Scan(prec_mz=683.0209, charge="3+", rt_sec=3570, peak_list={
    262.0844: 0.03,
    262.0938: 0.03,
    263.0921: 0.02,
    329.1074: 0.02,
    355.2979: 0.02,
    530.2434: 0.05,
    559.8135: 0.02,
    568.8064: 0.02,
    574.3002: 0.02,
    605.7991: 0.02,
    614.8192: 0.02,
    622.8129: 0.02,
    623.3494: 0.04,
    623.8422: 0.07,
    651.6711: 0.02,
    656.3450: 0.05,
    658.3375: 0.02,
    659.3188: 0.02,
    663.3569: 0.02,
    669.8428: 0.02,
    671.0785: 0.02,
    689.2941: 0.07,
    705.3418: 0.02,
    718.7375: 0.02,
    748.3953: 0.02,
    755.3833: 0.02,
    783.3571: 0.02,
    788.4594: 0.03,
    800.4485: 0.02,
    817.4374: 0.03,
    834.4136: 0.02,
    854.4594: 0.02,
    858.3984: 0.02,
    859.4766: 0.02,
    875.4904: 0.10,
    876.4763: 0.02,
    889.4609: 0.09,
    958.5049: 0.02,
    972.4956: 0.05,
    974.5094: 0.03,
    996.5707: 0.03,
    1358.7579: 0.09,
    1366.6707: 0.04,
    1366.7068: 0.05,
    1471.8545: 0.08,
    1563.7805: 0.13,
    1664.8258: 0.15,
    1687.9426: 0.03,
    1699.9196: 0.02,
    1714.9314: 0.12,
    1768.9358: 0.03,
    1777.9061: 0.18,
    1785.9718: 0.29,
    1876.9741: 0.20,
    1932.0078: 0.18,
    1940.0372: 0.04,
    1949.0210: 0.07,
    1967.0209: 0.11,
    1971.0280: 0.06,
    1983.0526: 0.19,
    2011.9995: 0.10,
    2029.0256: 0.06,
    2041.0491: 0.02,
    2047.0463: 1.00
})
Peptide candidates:
#1 NM(+15.99)ADQIIQEISGQIQSKK | 90%
Modified residues: oxidation on M2; Calculated monoisotopic mass: 2046.0416 Da; Error: -0.3 ppm; Explained intensity: 44%; Protein's organism: Bos taurus; Measured neutral mass: 2046.041 Da
Ions assigned:
788.4594 → y7
875.4904 → y8
623.3494 → y11++
1358.7579 → y12
1471.8545 → y13
800.4485 → y14++
1714.9314 → y15
1785.9718 → y16
262.0844 → b2
689.2941 → b6
614.8192 → y11-NH3++
1768.9358 → y16-NH3
958.5049 → y17-NH3++
2047.0463 → parent

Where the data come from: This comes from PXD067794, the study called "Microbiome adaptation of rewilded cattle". This one is from Bos taurus. Cleaved with trypsin. The mass spectrometer used for acquisition was timsTOF Pro.